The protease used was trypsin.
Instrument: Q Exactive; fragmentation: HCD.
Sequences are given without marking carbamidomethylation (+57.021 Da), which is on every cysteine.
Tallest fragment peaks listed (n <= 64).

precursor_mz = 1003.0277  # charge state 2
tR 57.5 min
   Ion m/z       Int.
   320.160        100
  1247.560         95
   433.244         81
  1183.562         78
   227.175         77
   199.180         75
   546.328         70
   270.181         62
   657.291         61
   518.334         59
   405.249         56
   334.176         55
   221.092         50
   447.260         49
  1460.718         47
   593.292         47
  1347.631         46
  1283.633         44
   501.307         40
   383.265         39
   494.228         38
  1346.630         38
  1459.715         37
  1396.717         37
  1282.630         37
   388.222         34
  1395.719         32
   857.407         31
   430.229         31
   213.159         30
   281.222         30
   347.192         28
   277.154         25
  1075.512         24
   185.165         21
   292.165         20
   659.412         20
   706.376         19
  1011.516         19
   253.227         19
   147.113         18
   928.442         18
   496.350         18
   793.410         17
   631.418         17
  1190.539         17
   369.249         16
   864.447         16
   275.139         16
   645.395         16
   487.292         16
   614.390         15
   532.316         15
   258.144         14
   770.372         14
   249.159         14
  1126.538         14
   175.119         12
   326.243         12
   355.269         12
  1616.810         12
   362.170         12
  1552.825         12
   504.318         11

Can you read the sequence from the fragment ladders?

For precursor m/z 1003.0277 and charge 2+: neutral mass 2004.041 Da.

y series, read from the C-terminus, beginning at water plus a proton (19.018):
y1 147.113: +128.095 = K
y3 347.192: +200.079 = a gap that may be A + E (this step gives no order)
y4 494.228: +147.036 = M(+15.99)
y5 657.291: +163.063 = Y
y6 770.372: +113.081 = L/I
y7 857.407: +87.035 = S
y8 928.442: +71.035 = A
y9 1075.512: +147.070 = F
y10 1190.539: +115.027 = D
y11 1247.560: +57.021 = G
y12 1346.630: +99.070 = V
y13 1459.715: +113.085 = L/I
What is left from the last y ion to MH+: 545.33 = a stretch that the mass alone does not identify

With a proton (1.007) as the starting point, the b ladder from the N-terminus reads:
b2 227.175: +226.168 = a gap consistent with L/I + L/I
b4 447.260: +220.085 = a gap that may be G + Y (this step gives no order)
b5 546.328: +99.068 = V
b6 659.412: +113.084 = L/I

The steps fix <gap 226.168><gap 220.085>VLVGDFASLYM(ox)<gap 200.079>K, where a mass stands for residues that they leave open. Read L as L or I.

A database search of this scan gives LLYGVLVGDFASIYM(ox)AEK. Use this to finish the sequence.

226.168 = LL (calculated 226.168)
220.085 = YG (calculated 220.085)
200.079 = AE (calculated 200.080)
Its calculated mass is 2004.028 Da, and the precursor gives 2004.041.

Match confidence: fairly high, 90%
What each peak is:
y1	147.113
a2	199.180
b2	227.175
y2-H2O	258.144
int. GVL	270.181
int. YGV	320.160
int. LYG	334.176
y3	347.192
int. GVLV	369.249
y4-CH4SO	430.229
int. LYGV	433.244
b4	447.260
y4	494.228
a5	518.334
b5	546.328
y5-CH4SO	593.292
a6	631.418
y5	657.291
b6	659.412
y6-CH4SO	706.376
y6	770.372
y7-CH4SO	793.410
y7	857.407
y8-CH4SO	864.447
y8	928.442
y9-CH4SO	1011.516
y9	1075.512
y10-CH4SO	1126.538
y11-CH4SO	1183.562
y10	1190.539
y11	1247.560
y12-CH4SO	1282.630
y12-CH4SO isotope	1283.633
y12	1346.630
y12 isotope	1347.631
y13-CH4SO	1395.719
y13-CH4SO isotope	1396.717
y13	1459.715
y13 isotope	1460.718